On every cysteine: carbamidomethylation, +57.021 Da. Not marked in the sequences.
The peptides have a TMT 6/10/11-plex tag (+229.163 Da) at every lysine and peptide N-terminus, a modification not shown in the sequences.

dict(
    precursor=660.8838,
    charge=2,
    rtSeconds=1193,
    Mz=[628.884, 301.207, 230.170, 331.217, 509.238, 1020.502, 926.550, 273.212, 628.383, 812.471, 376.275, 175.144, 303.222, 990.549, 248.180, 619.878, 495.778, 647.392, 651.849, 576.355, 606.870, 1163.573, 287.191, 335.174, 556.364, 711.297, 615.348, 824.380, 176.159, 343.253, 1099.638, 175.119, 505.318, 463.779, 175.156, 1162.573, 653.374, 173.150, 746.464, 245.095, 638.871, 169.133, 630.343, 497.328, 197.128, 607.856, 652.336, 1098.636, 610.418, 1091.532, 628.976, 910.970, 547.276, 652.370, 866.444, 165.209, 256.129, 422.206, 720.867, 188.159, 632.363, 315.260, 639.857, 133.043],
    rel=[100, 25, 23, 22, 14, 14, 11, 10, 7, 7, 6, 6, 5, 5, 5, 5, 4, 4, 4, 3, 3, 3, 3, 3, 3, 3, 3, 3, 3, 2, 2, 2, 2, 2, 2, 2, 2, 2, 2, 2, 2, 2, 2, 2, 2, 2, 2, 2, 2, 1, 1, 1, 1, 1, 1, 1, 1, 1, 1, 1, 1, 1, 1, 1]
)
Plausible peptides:
  TPM[+15.9949]VAAEK: 0.99
Elemental formula: C52[13C]8H103N11[15N]2O17S
Error: +0.4 ppm
Fragment assignments: 230.170 = cleaved tag; 303.222 = a1; 331.217 = b1; 376.275 = y1; 463.779 = y7-64^2+; 495.778 = y7^2+; 505.318 = y2; 576.355 = y3; 628.884 = prec-64^2+; 647.392 = y4; 652.370 = prec-17^2+; 746.464 = y5; 926.550 = y7-64; 990.549 = y7

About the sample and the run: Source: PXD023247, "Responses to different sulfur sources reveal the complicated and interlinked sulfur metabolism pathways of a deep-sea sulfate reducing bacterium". The sample material stems from Oceanidesulfovibrio marinus. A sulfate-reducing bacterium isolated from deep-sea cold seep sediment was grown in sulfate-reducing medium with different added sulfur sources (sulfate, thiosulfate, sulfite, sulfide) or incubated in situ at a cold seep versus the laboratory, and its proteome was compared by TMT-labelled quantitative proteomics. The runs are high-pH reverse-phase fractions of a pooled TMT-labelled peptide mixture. Sample details: run type: fraction series; strain: CS1; material: cells. The enzyme used for digestion was trypsin. These are HCD spectra acquired on Q Exactive Plus.